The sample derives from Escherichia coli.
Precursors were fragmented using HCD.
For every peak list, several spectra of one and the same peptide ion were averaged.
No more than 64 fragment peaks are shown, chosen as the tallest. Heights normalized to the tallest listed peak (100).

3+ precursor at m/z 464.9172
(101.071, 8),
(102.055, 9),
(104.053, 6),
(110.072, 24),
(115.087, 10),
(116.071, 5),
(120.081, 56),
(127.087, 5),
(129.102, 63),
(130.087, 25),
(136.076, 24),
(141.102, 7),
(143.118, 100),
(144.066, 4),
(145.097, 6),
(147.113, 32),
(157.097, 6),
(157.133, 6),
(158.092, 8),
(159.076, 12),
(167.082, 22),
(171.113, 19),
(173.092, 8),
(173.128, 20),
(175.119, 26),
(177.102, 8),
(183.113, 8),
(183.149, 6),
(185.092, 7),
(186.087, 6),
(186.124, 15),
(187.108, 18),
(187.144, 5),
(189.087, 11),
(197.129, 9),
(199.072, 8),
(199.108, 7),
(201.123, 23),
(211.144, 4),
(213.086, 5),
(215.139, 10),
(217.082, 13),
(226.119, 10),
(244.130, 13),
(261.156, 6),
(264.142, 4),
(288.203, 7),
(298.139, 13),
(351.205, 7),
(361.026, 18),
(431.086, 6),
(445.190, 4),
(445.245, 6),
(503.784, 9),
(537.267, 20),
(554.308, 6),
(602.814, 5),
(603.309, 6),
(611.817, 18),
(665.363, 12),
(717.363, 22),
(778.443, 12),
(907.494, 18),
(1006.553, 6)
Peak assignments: 147.113: y1+, 351.205: y3+, 537.267: y5+, 665.363: y6+, 778.443: y7+, 907.494: y8+, 1006.553: y9+, 503.784: y9++, 554.308: y10++, 611.817: y11++, 171.113: b2+, 129.102: y1-H2O+, 130.087: y1-NH3+, 445.245: y8-H2O++, 602.814: y11-H2O++, 603.309: y11-NH3++, 143.118: a2+, 445.190: internal-DTVE, 102.055: immonium E, 120.081: immonium F
Best candidate: GIDTVELKGEGFK, probability 0.99
Modified residues: none; Calculated mass: 1391.7296 Da; Intensity explained: 48%; From protein: PTS system glucose-specific EIIA component (crr, P69783); Protein positions: 93-105